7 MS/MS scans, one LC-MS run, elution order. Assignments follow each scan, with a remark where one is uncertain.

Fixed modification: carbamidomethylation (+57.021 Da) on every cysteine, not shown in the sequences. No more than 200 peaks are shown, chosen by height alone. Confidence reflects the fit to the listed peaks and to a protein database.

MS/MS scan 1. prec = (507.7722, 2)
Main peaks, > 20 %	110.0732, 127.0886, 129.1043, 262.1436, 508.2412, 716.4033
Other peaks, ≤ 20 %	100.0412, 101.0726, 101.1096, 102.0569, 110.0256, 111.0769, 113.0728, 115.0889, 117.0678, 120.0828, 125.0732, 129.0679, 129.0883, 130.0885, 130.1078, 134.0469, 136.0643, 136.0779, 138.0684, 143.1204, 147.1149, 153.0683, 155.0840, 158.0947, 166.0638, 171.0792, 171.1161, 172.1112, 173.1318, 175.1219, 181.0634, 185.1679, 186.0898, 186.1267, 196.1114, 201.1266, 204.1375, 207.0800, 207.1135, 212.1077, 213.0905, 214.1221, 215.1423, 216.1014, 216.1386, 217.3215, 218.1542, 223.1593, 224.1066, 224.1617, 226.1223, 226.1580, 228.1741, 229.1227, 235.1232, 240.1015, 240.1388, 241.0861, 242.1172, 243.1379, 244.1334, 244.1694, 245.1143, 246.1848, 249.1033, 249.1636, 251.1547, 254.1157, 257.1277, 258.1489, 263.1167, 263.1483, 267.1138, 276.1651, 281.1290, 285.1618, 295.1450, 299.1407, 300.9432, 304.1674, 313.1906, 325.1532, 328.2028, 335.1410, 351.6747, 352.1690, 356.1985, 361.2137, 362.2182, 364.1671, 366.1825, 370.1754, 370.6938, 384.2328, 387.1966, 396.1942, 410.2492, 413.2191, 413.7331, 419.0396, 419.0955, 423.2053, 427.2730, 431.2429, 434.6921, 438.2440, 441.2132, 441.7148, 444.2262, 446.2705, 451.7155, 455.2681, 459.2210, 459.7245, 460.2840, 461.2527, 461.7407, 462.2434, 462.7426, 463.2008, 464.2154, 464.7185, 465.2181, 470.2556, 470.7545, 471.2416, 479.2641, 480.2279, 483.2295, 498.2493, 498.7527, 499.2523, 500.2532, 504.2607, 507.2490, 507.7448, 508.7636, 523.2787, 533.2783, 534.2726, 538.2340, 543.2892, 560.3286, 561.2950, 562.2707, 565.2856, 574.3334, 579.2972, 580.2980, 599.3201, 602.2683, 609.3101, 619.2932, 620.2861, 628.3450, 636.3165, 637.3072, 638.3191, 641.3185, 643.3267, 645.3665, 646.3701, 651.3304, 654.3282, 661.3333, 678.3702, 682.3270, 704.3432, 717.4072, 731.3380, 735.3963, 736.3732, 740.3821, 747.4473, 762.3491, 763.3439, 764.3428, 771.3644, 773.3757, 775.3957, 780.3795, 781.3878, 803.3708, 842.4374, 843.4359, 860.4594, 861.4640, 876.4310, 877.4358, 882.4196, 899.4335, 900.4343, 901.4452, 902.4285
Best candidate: no reliable match

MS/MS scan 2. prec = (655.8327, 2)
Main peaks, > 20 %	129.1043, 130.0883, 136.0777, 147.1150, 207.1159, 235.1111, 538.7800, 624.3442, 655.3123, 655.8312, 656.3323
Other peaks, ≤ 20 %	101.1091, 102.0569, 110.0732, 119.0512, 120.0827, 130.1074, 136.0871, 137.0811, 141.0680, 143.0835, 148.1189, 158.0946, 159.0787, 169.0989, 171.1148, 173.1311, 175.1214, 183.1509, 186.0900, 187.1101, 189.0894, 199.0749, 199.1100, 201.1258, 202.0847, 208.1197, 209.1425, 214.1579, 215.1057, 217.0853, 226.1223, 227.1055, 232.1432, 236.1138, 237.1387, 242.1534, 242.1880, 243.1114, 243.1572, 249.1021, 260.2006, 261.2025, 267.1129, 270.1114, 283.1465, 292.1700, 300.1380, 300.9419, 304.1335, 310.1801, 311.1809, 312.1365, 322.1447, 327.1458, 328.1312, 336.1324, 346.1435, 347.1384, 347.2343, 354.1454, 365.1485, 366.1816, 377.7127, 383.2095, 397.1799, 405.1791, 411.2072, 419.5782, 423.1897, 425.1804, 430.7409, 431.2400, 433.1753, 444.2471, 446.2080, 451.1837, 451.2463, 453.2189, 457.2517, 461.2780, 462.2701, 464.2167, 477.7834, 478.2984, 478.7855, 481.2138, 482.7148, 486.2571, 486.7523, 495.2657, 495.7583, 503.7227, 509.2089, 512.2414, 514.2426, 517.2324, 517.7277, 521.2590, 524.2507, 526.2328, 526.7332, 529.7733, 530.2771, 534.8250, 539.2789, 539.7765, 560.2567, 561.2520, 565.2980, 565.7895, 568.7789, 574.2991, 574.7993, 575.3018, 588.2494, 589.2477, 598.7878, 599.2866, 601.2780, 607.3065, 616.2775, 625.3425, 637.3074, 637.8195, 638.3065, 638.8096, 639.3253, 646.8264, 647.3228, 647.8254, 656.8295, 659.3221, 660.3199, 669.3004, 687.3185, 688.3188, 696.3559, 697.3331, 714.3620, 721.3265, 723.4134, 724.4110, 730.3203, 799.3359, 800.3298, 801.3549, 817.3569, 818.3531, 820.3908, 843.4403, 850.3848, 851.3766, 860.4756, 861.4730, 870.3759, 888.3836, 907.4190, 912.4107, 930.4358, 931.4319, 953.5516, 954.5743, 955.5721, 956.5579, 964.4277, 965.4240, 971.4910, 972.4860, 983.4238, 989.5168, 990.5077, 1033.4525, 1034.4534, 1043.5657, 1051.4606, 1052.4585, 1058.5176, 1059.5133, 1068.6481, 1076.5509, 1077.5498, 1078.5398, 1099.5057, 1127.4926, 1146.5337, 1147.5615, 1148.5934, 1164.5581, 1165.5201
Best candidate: YASEHVYNSIK (prob. 0.99)
Bond coverage: 10 of 10; Protein's organism: Brochothrix thermosphacta; Termini: one end was not made by the enzyme; Order not fixed by the main ion series: none
Ion assignments: 101.1091 (Imm-K) | 102.0569 (Imm-E) | 110.0732 (Imm-H) | 129.1043 (y1-H2O) | 130.0883 (y1-NH3) | 130.1074 (y1-H2O M+1) | 136.0777 (Imm-Y) | 137.0811 (Imm-Y M+1) | 141.0680 (int AS-H2O) | 147.1150 (y1) | 148.1189 (y1 M+1) | 159.0787 (int AS) | 173.1311 (int SI-CO) | 189.0894 (int SE-CO) | 199.0749 (int SE-H2O) | 201.1258 (int SI) | 202.0847 (int NS) | 207.1159 (a2) | 208.1197 (a2 M+1) | 209.1425 (int HV-CO) | 217.0853 (int SE) | 235.1111 (b2) | 236.1138 (b2 M+1) | 237.1387 (int HV) | 242.1880 (y2-H2O) | 249.1021 (int EH-H2O) | 260.2006 (y2) | 261.2025 (y2 M+1) | 267.1129 (int EH) | 304.1335 (b3-H2O) | 322.1447 (b3) | 336.1324 (int SEH-H2O) | 347.1384 (int YNS-H2O) | 347.2343 (y3) | 354.1454 (int SEH) | 365.1485 (int YNS) | 366.1816 (int EHV) | 425.1804 (int ASEH) | 430.7409 (y7++) | 431.2400 (y7++ M+1) | 433.1753 (b4-H2O) | 444.2471 (y4-NH3) | 451.1837 (b4) | 453.2189 (int SEHV) | 461.2780 (y4) | 464.2167 (int VYNS) | 482.7148 (b8++) | 486.2571 (y8-H2O++) | 486.7523 (y8-NH3++) | 495.2657 (y8++) | 517.2324 (b9-H2O++) | 526.2328 (b9++) | 526.7332 (b9++ M+1) | 529.7733 (y9-H2O++) | 530.2771 (y9-H2O++ M+1) | 538.7800 (y9++) | 539.2789 (y9++ M+1) | 539.7765 (y9++ M+2) | 560.2567 (a5) | 565.2980 (y10-H2O++) | 565.7895 (y10-NH3++) | 574.2991 (y10++) | 574.7993 (y10++ M+1) | 575.3018 (y10++ M+2) | 588.2494 (b5) | 589.2477 (b5 M+1) | 624.3442 (y5) | 625.3425 (y5 M+1) | 646.8264 (parent-H2O++) | 647.3228 (parent-H2O++ M+1) | 647.8254 (parent-H2O++ M+2) | 655.8312 (parent++) | 656.3323 (parent++ M+1) | 656.8295 (parent++ M+2) | 659.3221 (a6) | 660.3199 (a6 M+1) | 687.3185 (b6) | 688.3188 (b6 M+1) | 723.4134 (y6) | 724.4110 (y6 M+1) | 843.4403 (y7-NH3) | 850.3848 (b7) | 860.4756 (y7) | 861.4730 (y7 M+1) | 964.4277 (b8) | 965.4240 (b8 M+1) | 989.5168 (y8) | 1033.4525 (b9-H2O) | 1034.4534 (b9-H2O M+1) | 1051.4606 (b9) | 1052.4585 (b9 M+1) | 1076.5509 (y9) | 1077.5498 (y9 M+1) | 1146.5337 (b10-H2O) | 1164.5581 (b10)

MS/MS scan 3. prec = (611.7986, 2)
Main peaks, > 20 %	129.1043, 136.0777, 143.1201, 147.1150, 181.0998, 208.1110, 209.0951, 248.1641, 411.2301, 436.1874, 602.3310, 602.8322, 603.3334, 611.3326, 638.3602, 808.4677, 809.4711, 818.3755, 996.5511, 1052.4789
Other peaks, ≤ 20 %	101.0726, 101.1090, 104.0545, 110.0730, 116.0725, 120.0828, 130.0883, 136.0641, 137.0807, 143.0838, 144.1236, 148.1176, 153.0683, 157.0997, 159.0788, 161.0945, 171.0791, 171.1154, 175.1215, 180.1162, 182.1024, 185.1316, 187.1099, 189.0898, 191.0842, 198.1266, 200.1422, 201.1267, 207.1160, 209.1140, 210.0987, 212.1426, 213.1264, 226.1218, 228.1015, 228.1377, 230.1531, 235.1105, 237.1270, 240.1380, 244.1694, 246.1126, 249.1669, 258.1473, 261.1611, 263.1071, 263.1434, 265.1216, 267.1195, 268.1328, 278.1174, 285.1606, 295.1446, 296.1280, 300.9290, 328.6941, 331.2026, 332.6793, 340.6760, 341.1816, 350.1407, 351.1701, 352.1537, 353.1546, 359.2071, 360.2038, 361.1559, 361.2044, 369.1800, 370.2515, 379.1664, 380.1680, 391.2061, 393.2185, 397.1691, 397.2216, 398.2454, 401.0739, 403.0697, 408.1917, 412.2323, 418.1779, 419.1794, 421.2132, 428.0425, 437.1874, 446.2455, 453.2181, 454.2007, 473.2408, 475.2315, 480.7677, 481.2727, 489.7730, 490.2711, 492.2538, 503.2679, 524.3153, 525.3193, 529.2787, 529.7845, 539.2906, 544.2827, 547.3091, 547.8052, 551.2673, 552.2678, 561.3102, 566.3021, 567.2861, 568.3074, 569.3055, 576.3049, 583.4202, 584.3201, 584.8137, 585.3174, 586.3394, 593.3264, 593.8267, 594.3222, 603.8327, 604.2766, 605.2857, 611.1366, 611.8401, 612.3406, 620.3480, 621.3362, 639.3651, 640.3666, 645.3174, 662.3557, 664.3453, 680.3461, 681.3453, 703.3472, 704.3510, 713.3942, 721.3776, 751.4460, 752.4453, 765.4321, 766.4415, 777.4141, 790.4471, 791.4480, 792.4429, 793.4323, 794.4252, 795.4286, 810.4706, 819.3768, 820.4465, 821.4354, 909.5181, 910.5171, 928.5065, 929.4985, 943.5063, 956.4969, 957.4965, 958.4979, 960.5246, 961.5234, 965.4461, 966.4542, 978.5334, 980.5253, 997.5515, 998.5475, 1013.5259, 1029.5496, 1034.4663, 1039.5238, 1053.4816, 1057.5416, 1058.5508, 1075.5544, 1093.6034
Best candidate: AVSFDVEDGQR (prob. 0.99)
Bond coverage: 8 of 10; Protein's organism: Brochothrix thermosphacta; Termini: one end was not made by the enzyme; Order not fixed by the main ion series: A1-V2, G9-Q10
Ion assignments: 101.0726 (Imm-Q) | 120.0828 (Imm-F) | 143.1201 (a2) | 144.1236 (a2 M+1) | 171.1154 (b2) | 175.1215 (y1) | 230.1531 (a3) | 240.1380 (b3-H2O) | 258.1473 (b3) | 360.2038 (y3) | 361.2044 (y3 M+1) | 475.2315 (y4) | 604.2766 (y5) | 605.2857 (y5 M+1) | 703.3472 (y6) | 704.3510 (y6 M+1) | 818.3755 (y7) | 819.3768 (y7 M+1) | 965.4461 (y8) | 966.4542 (y8 M+1) | 1034.4663 (y9-H2O) | 1052.4789 (y9) | 1053.4816 (y9 M+1)

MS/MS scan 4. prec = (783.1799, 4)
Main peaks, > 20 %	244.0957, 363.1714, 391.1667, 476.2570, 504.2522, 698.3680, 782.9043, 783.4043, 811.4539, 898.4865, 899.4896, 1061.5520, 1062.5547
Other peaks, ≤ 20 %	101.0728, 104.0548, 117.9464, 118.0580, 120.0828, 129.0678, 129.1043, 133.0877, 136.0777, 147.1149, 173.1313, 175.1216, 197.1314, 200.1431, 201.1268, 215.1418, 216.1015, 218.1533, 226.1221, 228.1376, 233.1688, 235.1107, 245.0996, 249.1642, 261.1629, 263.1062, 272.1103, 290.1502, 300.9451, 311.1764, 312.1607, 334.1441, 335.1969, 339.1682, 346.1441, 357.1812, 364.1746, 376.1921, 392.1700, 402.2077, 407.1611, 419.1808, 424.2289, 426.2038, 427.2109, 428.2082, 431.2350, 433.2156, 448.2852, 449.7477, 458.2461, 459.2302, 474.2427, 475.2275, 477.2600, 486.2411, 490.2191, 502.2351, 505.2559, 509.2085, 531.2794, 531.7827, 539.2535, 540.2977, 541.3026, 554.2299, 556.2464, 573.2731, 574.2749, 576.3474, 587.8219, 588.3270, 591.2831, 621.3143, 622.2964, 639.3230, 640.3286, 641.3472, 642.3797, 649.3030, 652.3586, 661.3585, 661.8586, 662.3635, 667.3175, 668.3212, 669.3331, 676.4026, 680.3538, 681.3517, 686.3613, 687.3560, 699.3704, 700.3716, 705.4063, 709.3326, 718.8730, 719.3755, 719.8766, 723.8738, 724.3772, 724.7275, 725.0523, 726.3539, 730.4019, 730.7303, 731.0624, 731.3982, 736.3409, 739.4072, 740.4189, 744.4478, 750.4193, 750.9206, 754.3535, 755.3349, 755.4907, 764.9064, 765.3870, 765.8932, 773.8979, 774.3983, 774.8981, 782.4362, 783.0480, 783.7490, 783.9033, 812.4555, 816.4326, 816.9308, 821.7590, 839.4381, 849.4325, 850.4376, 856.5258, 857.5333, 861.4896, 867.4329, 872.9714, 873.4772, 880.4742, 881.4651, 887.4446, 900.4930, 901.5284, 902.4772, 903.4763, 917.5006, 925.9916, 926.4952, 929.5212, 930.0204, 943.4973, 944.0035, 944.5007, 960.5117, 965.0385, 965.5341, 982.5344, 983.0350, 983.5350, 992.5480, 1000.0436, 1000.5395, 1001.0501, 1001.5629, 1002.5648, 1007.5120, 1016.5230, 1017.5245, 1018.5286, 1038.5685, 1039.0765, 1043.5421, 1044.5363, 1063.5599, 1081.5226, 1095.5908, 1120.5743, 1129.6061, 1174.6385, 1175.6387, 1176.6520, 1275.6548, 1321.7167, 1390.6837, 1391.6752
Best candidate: KALDTIITTVDEEKQAELLNYYQLSTK with an M+2 precursor (prob. 0.40)
Ion assignments: 101.0728 (Imm-Q) | 129.1043 (y1-H2O) | 136.0777 (Imm-Y) | 147.1149 (y1) | 200.1431 (b2) | 335.1969 (y3) | 448.2852 (y4) | 576.3474 (y5) | 642.3797 (b6) | 686.3613 (y11++) | 739.4072 (y6) | 755.4907 (b7) | 856.5258 (b8) | 857.5333 (b8 M+1) | 902.4772 (y7) | 903.4763 (y7 M+1) | 943.4973 (b17++) | 944.0035 (b17++ M+1) | 944.5007 (b17++ M+2) | 1000.0436 (b18++) | 1000.5395 (y26+++) | 1016.5230 (y8) | 1017.5245 (y8 M+1) | 1018.5286 (y8 M+2) | 1129.6061 (y9)

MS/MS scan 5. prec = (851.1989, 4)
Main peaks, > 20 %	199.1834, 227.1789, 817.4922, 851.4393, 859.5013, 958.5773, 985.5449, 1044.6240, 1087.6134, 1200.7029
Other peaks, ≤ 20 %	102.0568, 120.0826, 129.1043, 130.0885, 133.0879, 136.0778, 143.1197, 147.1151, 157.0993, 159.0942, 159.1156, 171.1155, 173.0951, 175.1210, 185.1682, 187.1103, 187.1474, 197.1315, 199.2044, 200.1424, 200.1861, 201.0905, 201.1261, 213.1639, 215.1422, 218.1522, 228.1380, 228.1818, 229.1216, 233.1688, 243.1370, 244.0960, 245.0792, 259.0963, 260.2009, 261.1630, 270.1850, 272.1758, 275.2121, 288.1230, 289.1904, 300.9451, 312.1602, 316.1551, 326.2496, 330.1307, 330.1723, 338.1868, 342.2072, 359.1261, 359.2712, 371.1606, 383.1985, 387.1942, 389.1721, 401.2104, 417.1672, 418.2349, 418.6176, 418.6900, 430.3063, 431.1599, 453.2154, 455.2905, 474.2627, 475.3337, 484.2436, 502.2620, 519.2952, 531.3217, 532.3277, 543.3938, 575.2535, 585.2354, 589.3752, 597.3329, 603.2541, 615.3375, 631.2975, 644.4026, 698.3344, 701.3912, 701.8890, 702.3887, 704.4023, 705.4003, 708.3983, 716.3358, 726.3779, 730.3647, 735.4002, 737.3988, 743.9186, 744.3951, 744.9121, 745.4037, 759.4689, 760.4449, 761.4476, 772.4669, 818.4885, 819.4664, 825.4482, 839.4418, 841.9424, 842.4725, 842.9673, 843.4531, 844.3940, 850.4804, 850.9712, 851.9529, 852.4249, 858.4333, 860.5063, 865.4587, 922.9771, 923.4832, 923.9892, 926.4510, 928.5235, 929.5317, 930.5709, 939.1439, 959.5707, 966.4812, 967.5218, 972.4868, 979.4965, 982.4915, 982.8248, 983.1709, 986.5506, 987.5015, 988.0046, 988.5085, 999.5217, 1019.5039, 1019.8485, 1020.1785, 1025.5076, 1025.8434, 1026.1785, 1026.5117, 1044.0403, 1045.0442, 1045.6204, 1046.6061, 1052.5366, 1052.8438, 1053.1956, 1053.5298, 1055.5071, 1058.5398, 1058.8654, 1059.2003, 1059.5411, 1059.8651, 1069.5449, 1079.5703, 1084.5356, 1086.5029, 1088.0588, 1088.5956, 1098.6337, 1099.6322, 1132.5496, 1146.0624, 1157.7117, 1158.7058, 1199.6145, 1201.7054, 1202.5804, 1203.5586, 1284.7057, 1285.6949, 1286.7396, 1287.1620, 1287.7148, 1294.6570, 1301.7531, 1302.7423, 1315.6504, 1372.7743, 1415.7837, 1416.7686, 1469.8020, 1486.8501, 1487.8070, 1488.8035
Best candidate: LIVEM(ox)LQHNFSLDDNQAEEINIIDNSLKK with an M+2 precursor (prob. 0.70) or LIVEM(ox)LQHNFSLDDN(deam)QAEEINIIDNSLKK with an M+1 precursor (prob. 0.15) or LIVEMLQH(ox)NFSLDDNQAEEINIIDNSLKK with an M+2 precursor (prob. 0.05)
Protein's organism: Brochothrix thermosphacta
Ion assignments for the first candidate: 102.0568 (Imm-E) | 120.0826 (Imm-F) | 129.1043 (y1-H2O) | 130.0885 (y1-NH3) | 147.1151 (y1) | 159.1156 (y4+++) | 197.1315 (y5+++) | 199.1834 (a2) | 200.1861 (a2 M+1) | 227.1789 (b2) | 228.1818 (b2 M+1) | 275.2121 (y2) | 316.1551 (int SLD) | 326.2496 (b3) | 342.2072 (int IVE) | 455.2905 (b4) | 475.3337 (y4) | 589.3752 (y5) | 615.3375 (y16+++) | 704.4023 (y6) | 705.4003 (y6 M+1) | 708.3983 (y12++) | 735.4002 (y13-NH3++) | 743.9186 (y13++) | 817.4922 (y7) | 818.4885 (y7 M+1) | 825.4482 (b7-H2O) | 930.5709 (y8) | 982.4915 (y25+++) | 982.8248 (y25+++ M+1) | 1025.5076 (y26+++) | 1025.8434 (y26+++ M+1) | 1026.1785 (y26+++ M+2) | 1026.5117 (y26+++ M+3) | 1044.6240 (y9) | 1045.6204 (y9 M+1) | 1058.5398 (y27+++) | 1058.8654 (y27+++ M+1) | 1059.2003 (y27+++ M+2) | 1059.5411 (y27+++ M+3) | 1157.7117 (y10) | 1158.7058 (y10 M+1) | 1286.7396 (y11) | 1415.7837 (y12) | 1469.8020 (y13-NH3) | 1486.8501 (y13)

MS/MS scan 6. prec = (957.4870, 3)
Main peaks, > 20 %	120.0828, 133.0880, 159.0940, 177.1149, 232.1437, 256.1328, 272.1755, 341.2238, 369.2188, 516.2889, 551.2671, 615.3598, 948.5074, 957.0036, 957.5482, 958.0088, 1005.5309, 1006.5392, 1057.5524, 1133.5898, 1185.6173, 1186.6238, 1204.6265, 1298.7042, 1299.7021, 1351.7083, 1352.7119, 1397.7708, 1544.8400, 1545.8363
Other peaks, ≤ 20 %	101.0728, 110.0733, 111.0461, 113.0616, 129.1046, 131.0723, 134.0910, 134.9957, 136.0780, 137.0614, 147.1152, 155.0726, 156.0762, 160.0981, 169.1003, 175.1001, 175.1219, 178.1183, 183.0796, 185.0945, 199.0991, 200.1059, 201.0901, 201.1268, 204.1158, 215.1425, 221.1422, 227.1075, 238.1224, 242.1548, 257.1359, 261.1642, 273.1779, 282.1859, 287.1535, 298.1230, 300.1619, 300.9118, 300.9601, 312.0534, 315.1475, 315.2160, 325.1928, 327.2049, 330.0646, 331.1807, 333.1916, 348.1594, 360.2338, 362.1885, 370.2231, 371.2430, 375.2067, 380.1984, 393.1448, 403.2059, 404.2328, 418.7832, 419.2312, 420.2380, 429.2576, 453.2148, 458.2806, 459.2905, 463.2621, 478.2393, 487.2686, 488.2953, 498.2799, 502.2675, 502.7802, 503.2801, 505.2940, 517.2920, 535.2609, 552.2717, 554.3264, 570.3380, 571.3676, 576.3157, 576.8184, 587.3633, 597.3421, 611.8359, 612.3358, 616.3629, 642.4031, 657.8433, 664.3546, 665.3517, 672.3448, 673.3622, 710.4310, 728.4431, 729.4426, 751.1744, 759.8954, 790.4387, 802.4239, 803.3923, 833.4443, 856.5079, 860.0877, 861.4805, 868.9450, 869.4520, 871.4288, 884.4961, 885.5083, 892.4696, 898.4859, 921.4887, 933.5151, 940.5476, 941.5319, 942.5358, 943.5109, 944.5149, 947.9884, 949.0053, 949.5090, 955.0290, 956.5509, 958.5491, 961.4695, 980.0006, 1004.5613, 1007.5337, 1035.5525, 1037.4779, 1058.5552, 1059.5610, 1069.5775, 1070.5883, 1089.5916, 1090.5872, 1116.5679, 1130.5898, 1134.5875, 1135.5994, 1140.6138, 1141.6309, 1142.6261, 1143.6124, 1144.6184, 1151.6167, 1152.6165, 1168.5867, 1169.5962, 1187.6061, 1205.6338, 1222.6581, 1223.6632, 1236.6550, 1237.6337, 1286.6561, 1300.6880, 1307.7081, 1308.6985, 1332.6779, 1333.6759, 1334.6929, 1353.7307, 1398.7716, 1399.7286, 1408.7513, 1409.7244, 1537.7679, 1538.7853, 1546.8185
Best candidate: ELHPITLEAFAEWQAQGGNLIM(ox)ATGR with an M+1 precursor (prob. 0.50) or ELHPITLEAFAEWQ(deam)AQGGNLIM(ox)ATGR (prob. 0.40)
Either deamidation, or the instrument picked a heavier isotope.
Protein's organism: Brochothrix thermosphacta
Ion assignments for the first candidate: 101.0728 (Imm-Q) | 110.0733 (Imm-H) | 120.0828 (Imm-F) | 159.0940 (Imm-W) | 160.0981 (Imm-W M+1) | 175.1219 (y1) | 215.1425 (a2) | 232.1437 (y2) | 333.1916 (y3) | 341.2238 (int NLI) | 348.1594 (int EAF) | 362.1885 (b3-H2O) | 380.1984 (b3) | 404.2328 (y4) | 487.2686 (y5-CH4SO) | 502.7802 (b9++) | 503.2801 (b9++ M+1) | 551.2671 (y5) | 552.2717 (y5 M+1) | 554.3264 (int PITLE) | 576.3157 (b10++) | 576.8184 (b10++ M+1) | 611.8359 (b11++) | 612.3358 (b11++ M+1) | 657.8433 (y13-H2O++) | 664.3546 (y6) | 665.3517 (y6 M+1) | 759.8954 (y14++) | 868.9450 (b15++) | 869.4520 (b15++ M+1) | 933.5151 (b8) | 941.5319 (y10-CH4SO) | 942.5358 (y10-CH4SO M+1) | 948.5074 (y9) | 949.5090 (y9 M+1) | 1004.5613 (b9) | 1005.5309 (y10) | 1006.5392 (y10 M+1) | 1007.5337 (y10 M+2) | 1116.5679 (y11-NH3) | 1133.5898 (y11) | 1134.5875 (y11 M+1) | 1135.5994 (y11 M+2) | 1151.6167 (b10) | 1152.6165 (b10 M+1) | 1187.6061 (y12-NH3) | 1204.6265 (y12) | 1205.6338 (y12 M+1) | 1222.6581 (b11) | 1223.6632 (b11 M+1) | 1332.6779 (y13) | 1333.6759 (y13 M+1) | 1351.7083 (b12) | 1352.7119 (b12 M+1)

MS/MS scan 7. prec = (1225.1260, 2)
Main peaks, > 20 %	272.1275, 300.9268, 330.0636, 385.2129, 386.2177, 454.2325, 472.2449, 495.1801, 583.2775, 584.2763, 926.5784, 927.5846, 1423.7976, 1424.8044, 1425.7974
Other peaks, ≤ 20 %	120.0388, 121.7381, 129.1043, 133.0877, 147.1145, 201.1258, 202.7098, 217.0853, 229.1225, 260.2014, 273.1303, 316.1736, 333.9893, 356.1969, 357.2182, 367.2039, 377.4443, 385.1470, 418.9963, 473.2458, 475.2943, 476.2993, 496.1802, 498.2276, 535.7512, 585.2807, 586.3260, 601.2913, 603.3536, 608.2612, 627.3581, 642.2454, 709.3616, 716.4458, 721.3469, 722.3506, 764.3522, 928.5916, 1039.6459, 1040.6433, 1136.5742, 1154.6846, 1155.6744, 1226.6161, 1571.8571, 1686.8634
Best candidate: (carb)-DLLSEYDFPGDDIPIIQGSALK (prob. 0.85)
Bond coverage: 13 of 21; Protein's organism: Brochothrix thermosphacta; Order not fixed by the main ion series: D1-L2, D7-F8, P9-D11, D12-I13, P14-I15, G18-A20
Ion assignments: 129.1043 (y1-H2O) | 147.1145 (y1) | 201.1258 (int LS) | 217.0853 (int SE) | 229.1225 (int DI) | 260.2014 (y2) | 272.1275 (b2) | 273.1303 (b2 M+1) | 357.2182 (a3) | 367.2039 (b3-H2O) | 385.2129 (b3) | 386.2177 (b3 M+1) | 454.2325 (b4-H2O) | 472.2449 (b4) | 473.2458 (b4 M+1) | 475.2943 (y5) | 476.2993 (y5 M+1) | 495.1801 (int SEYD) | 496.1802 (int SEYD M+1) | 498.2276 (int PGDDI) | 583.2775 (b5-H2O) | 584.2763 (b5-H2O M+1) | 585.2807 (b5-H2O M+2) | 586.3260 (y6-NH3) | 601.2913 (b5) | 603.3536 (y6) | 716.4458 (y7) | 764.3522 (b6) | 926.5784 (y9) | 927.5846 (y9 M+1) | 928.5916 (y9 M+2) | 1154.6846 (y11) | 1423.7976 (y14) | 1424.8044 (y14 M+1) | 1425.7974 (y14 M+2)

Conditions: The sample: material: bacterial cells; medium: meat simulation medium; time: exponential growth phase. For digestion, trypsin was used. Fragmentation was carried out by HCD, with Q Exactive HF-X as the instrument.